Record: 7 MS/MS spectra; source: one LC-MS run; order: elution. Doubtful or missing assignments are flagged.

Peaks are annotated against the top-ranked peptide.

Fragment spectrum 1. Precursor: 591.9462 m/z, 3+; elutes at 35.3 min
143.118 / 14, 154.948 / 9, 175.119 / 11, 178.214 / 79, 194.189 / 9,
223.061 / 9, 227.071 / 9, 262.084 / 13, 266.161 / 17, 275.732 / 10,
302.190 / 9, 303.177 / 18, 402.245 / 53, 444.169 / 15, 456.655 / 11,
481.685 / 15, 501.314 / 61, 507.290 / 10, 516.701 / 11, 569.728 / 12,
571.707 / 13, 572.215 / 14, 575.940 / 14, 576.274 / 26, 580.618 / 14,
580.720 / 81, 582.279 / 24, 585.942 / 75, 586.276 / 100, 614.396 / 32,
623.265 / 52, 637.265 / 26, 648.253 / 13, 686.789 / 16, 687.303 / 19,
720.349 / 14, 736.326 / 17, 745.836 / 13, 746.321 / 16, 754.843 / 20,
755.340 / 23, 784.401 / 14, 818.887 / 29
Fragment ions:
175.119	y1 +R
303.177	y3 +AG
402.245	y4 +V
501.314	y5 +V
614.396	y6 +I
754.843	y13 2+
818.887	y14 2+ +K
266.161	b2 +HK
720.349	b5 +QYY
444.169	b6 2+ +E[+37.9469]
580.720	b9 2+ +GSE
637.265	b10 2+ +I
686.789	b11 2+ +V
736.326	b12 2+ +V
745.836	y13-H2O 2+
746.321	y13-NH3 2+
571.707	b9-H2O 2+
572.215	b9-NH3 2+
585.942	p-H2O 3+
586.276	p-NH3 3+
755.340	y13 2+ M+1
Best hit: HKQYYEGSEIVVAGR plus a calcium ion in place of two protons (+37.947 Da), site not determined
Confidence in the match: fairly confident

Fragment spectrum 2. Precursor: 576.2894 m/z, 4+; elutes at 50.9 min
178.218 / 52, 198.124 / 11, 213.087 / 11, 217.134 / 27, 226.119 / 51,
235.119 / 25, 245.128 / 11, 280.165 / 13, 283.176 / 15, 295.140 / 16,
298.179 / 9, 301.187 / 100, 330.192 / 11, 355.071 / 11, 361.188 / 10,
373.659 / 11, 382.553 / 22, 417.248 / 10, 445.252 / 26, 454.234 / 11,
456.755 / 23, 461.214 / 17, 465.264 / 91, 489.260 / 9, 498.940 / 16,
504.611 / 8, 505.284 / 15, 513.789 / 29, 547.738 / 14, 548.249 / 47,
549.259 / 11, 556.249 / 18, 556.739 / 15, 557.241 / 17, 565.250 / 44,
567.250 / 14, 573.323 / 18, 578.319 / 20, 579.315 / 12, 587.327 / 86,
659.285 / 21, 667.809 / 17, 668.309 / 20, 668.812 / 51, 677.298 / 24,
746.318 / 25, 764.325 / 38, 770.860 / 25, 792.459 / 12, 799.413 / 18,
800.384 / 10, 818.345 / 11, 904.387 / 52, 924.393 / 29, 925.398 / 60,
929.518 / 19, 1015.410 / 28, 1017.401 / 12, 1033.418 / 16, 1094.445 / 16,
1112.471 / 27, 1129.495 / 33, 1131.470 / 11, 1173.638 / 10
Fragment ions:
301.187	y3 +PGK
461.214	y4 +C[+57.0215]
548.249	y5 +S
677.298	y6 +E
764.325	y7 +S
904.387	y9 +S[-18.0106]A
1129.495	y11 +PQ
565.250	y11 2+
235.119	b2 +HP
929.518	b8
465.264	b8 2+
513.789	b9 2+ +P
1173.638	b10 +F
587.327	b10 2+
283.176	y3-H2O
659.285	y6-H2O
746.318	y7-H2O
373.659	y7-H2O 2+
818.345	y8-NH3
1015.410	y10-NH3
1112.471	y11-NH3
556.249	y11-H2O 2+
556.739	y11-NH3 2+
330.192	b3-H2O
456.755	b8-NH3 2+
505.284	b9-NH3 2+
578.319	b10-H2O 2+
198.124	int QP-CO
213.087	int PD
217.134	int PF-CO
226.119	int QP
245.128	int PF
295.140	int PQS[-18.0106]
557.241	y11-NH3 2+ M+1
Best hit: HPLKPDIQPFPQS[-18.0106]ASESC[+57.0215]PGK
Confidence in the match: leaning
Alternative assignments: HPLKPDIQPFPQSAS[-18.0106]ESC[+57.0215]PGK (doubtful)
These differ only in where the modification sits.

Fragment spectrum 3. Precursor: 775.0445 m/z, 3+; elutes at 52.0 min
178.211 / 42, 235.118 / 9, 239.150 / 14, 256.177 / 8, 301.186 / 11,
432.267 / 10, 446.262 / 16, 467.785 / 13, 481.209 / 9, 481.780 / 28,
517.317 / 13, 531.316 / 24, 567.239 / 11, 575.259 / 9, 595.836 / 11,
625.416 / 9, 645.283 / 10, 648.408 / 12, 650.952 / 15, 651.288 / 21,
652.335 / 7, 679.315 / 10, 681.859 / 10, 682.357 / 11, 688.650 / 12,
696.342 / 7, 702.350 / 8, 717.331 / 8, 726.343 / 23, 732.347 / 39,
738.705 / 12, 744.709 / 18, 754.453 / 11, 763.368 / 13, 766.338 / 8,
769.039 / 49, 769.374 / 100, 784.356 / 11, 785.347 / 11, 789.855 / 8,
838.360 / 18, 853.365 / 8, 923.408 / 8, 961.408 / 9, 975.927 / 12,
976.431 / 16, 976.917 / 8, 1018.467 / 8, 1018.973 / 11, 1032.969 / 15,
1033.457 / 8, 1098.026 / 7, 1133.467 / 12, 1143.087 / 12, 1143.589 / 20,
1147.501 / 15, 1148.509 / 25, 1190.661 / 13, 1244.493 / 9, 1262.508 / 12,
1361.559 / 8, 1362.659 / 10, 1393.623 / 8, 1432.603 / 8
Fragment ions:
648.408	y5
961.408	y7 +C[+57.0215]D[+37.9469]
481.209	y7 2+
1133.467	y9 +GD
567.239	y9 2+
1262.508	y10 +E
1361.559	y11 +V
1432.603	y12 +A
785.347	y13 2+ +H
256.177	b2 +VR
625.416	b5 +QLK
754.453	b6 +E
446.262	b7 2+ +H
481.780	b8 2+ +A
531.316	b9 2+ +V
1190.661	b10 +E
595.836	b10 2+
681.859	b12 2+ +GD
838.360	b14 2+ +C[+57.0215]D[+37.9469]
975.927	b16 2+ +FQ
784.356	y6-NH3
1244.493	y10-H2O
239.150	b2-NH3
769.039	p-H2O 3+
769.374	p-NH3 3+
682.357	b12 2+ M+1
976.431	b16 2+ M+1
Best hit: VRQLKEHAVEGDC[+57.0215]DFQLLK and a calcium ion in place of two protons (+37.947 Da), position not fixed by the fragments
Confidence in the match: fairly confident

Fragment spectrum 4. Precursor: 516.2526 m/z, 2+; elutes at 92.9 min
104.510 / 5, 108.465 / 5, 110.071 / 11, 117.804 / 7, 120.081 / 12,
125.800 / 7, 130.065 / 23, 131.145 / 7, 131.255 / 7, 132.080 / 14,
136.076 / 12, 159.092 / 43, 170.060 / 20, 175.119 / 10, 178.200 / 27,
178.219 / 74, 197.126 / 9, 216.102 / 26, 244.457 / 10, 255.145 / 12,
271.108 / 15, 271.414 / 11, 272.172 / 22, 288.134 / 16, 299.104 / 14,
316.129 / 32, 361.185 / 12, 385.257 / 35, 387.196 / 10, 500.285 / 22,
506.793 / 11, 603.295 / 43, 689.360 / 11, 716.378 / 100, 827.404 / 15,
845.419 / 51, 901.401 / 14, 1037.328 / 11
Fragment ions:
175.119	y1 +R
272.172	y2 +P
385.257	y3 +I
500.285	y4 +D
603.295	y5 +C
716.378	y6 +L
845.419	y7 +E
316.129	b2 +WE
255.145	y2-NH3
827.404	y7-H2O
288.134	a2
159.092	W immonium
Best hit: WELCDIPR
Confidence in the match: confident
Molecular formula: C46H70N12O13S; Theoretical neutral mass: 1030.4906 Da; Source protein: Plasminogen (PLG, P12545); Protein positions: 254-261

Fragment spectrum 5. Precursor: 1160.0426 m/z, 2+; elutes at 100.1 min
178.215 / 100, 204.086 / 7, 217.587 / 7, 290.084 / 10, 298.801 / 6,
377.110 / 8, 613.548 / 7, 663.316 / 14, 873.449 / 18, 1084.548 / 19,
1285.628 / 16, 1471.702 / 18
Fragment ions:
663.316	y5
873.449	y7 +PI
1084.548	y9 +PN
1285.628	y11 +SN
1471.702	y12 +W
Best hit: TIC[+57.0215]ESSGIWSNPNPIC[+57.0215]QKLD
Confidence in the match: fairly confident
Molecular formula: C98H155N27O34S2; Theoretical neutral mass: 2318.0671 Da; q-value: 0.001; Cleavage: one end was not made by the enzyme

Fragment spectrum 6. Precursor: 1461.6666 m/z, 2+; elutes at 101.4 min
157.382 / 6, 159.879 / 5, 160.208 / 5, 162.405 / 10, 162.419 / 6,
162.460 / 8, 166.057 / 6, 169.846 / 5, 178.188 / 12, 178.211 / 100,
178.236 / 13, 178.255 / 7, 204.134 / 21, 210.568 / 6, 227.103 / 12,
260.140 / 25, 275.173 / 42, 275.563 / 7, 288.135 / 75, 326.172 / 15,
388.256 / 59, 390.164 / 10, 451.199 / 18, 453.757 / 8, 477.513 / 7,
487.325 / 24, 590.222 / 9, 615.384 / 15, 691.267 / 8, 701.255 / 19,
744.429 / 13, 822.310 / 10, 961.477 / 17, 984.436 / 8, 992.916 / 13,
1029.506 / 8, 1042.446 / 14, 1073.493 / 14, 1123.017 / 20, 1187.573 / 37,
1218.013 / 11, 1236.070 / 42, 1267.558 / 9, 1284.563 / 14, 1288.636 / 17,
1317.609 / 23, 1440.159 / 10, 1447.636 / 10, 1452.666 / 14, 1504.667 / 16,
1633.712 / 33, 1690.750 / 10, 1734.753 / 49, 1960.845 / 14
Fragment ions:
204.134	y2 +GK
275.173	y3 +A
388.256	y4 +L
487.325	y5 +V
615.384	y6 +Q
744.429	y7 +E
961.477	y9 +GC[+57.0215]
1187.573	y11 +PE
1288.636	y12 +T
1073.493	y18 2+
1123.017	y19 2+ +V
1236.070	y21 2+ +PE
1317.609	y22 2+ +Y
288.135	b2 +TW
451.199	b3 +Y
1029.506	b8
1504.667	b11 +C[+57.0215]EW
1633.712	b12 +E
1734.753	b13 +T
1960.845	b15 +PE
1218.013	b19 2+
1267.558	b20 2+ +V
260.140	a2
1452.666	p-NH3 2+
227.103	int PE
326.172	int PEV
390.164	int YPE
701.255	int PEGC[+57.0215]EQ
Best hit: TWYPEVPRC[+57.0215]EWETPEGC[+57.0215]EQVLAGK via the M+1 peak
Confidence in the match: confident
Molecular formula: C129H189N33O41S2; Theoretical neutral mass: 2920.3160 Da; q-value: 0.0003

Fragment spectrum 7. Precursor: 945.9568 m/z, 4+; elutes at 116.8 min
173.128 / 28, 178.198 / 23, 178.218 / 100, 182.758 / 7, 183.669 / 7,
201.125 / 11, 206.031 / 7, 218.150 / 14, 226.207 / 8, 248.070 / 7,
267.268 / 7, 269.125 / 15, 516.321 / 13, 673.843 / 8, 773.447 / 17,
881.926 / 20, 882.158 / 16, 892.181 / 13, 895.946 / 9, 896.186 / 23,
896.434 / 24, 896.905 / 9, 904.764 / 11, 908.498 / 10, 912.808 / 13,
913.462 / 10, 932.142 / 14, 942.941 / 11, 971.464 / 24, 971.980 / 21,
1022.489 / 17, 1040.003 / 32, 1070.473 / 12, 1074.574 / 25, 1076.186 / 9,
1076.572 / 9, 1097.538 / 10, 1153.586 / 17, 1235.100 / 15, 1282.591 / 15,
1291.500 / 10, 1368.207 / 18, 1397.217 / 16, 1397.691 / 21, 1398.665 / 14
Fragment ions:
218.150	y2 +AK
516.321	y5 +LNA
773.447	y7 +EK
1074.574	y10 +SDV
1397.691	y12 +C[+57.0215]Y
971.464	y17 2+
1040.003	y18 2+ +H
1368.207	y24 2+
1022.489	y28 3+
201.125	b2 +SL
173.128	a2
269.125	int GPN
Best hit: SLGPNSC[+57.0215]SAN[+0.9840]GPGLYLIHGPNLYC[+57.0215]YSDVEKLNAAK
Confidence in the match: tentative
Alternative assignments: SLGPNSC[+57.0215]SANGPGLYLIHGPN[+0.9840]LYC[+57.0215]YSDVEKLNAAK (doubtful); SLGPN[+0.9840]SC[+57.0215]SANGPGLYLIHGPNLYC[+57.0215]YSDVEKLNAAK (doubtful)
These differ only in where the modification sits.

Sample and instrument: Derived from Macaca mulatta. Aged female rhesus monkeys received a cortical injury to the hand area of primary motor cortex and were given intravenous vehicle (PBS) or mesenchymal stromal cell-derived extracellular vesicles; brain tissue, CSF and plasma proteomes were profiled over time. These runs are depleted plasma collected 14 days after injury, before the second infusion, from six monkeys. The sample: material: depleted plasma; health: cortical injury of primary motor cortex; time: 14 days after injury (before second infusion). Protein cleavage by trypsin. Instrument and fragmentation method: Orbitrap Fusion Lumos, HCD.